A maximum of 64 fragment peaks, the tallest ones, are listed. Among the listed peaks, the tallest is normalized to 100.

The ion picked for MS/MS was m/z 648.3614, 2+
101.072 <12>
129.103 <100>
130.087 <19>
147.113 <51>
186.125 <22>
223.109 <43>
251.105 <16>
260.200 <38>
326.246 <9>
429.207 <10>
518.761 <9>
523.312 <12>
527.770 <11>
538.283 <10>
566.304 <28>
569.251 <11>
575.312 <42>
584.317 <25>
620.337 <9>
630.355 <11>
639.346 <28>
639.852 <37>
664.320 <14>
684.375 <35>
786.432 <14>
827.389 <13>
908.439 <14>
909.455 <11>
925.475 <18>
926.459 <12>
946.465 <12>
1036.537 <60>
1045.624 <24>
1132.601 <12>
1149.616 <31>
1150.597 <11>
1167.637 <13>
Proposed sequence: SYQERPFKLK 0.90
Mods: none
Formula: C60H94N16O16
Bonds covered: 5 of 9
Annotation:
101.072 <12> imm Q
129.103 <100> y1-H2O
130.087 <19> y1-NH3
147.113 <51> y1
186.125 <22> ?
223.109 <43> a2
251.105 <16> b2
260.200 <38> y2
326.246 <9> ?
429.207 <10> ?
518.761 <9> b8²⁺
523.312 <12> y8²⁺
527.770 <11> ?
538.283 <10> ?
566.304 <28> b9-H2O²⁺
569.251 <11> ?
575.312 <42> b9²⁺
584.317 <25> ?
620.337 <9> ?
630.355 <11> ?
639.346 <28> prec-H2O²⁺
639.852 <37> prec-NH3²⁺
664.320 <14> b5
684.375 <35> ?
786.432 <14> ?
827.389 <13> ?
908.439 <14> b7
909.455 <11> ?
925.475 <18> ?
926.459 <12> ?
946.465 <12> ?
1036.537 <60> b8
1045.624 <24> y8
1132.601 <12> b9-NH3
1149.616 <31> b9
1150.597 <11> ?
1167.637 <13> ?

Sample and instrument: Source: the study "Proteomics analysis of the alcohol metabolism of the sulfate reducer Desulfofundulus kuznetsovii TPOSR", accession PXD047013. Source species: Desulfofundulus sp. TPOSR. The study asks which enzymes a newly isolated thermophilic sulfate reducer uses to oxidise methanol, since its methyl transferase operon is incomplete. Cells were grown with sulfate and methanol, ethanol or lactate as electron donor, in medium with or without cobalt and vitamin B12, and whole-cell proteomes were compared by label-free quantification. Conditions of this sample: strain: TPOSR (DSM 110707); genome: GCF_011393055.1; material: cells; treatment: lactate (20 mM) as electron donor; time: mid-exponential phase. Enzyme: trypsin. The measurements used Orbitrap Exploris 480 as the mass spectrometer and HCD for fragmentation.